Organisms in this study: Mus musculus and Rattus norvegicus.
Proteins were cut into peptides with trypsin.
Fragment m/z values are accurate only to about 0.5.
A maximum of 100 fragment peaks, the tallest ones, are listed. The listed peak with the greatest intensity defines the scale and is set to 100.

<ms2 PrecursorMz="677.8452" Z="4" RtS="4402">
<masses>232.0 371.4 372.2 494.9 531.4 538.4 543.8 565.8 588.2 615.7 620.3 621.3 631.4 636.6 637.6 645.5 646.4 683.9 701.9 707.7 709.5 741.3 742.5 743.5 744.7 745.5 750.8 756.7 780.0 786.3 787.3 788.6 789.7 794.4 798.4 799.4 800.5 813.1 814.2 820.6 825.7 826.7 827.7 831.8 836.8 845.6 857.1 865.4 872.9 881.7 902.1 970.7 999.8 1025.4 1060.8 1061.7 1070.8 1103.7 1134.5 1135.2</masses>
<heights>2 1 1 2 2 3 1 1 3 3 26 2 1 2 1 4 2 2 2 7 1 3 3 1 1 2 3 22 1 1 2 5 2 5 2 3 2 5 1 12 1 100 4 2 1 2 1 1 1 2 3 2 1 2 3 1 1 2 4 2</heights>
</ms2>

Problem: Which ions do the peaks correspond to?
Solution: 538.4 (y4) | 788.6 (y6) | 1103.7 (y9) | 813.1 (y14²⁺) | 881.7 (y15²⁺) | 588.2 (y15³⁺) | 1025.4 (y18²⁺) | 683.9 (y18³⁺) | 1060.8 (y19²⁺) | 707.7 (y19³⁺) | 1134.5 (y20²⁺) | 756.7 (y20³⁺) | 826.7 (y22³⁺) | 232.0 (b2) | 970.7 (y8-H2O) | 820.6 (y22-H2O³⁺) | 789.7 (y6 iso1)

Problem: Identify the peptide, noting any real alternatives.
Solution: C[+57.0215]APLFAGTEHHASLIDSLLHTVYR (confidence 0.99)

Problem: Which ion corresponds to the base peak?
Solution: At m/z 826.7 the ion is y22³⁺, which denotes the last 22 residues (PLFAGTEHHASLIDSLLHTVYR), charge 3+.

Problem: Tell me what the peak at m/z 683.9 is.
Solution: The ion at m/z 683.9 is y18³⁺, corresponding to the last 18 residues (GTEHHASLIDSLLHTVYR), charge 3+.